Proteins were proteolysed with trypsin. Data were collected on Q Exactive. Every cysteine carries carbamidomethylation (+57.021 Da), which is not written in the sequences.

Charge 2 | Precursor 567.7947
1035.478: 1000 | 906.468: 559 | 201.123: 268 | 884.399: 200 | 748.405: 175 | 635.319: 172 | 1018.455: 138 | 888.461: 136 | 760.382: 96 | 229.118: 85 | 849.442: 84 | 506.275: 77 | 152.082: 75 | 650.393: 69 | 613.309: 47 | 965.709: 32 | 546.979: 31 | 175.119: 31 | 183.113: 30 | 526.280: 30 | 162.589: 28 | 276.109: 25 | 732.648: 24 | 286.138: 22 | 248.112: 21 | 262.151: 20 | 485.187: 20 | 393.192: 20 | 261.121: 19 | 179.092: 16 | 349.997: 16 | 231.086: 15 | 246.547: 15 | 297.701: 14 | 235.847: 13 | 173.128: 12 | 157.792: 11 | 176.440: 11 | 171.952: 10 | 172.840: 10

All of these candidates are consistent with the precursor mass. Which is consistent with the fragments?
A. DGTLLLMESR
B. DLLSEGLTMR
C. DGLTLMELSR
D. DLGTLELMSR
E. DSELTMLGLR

D fits best.

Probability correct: 99%
Peaks accounted for: y1+ (175.119) | a2+ (201.123) | b2+ (229.118) | y2+ (262.151) | b3+ (286.138) | y3+ (393.192) | y4+ (506.275) | y5+ (635.319) | y6+ (748.405) | y7+ (849.442) | y8-H2O+ (888.461) | y8+ (906.468)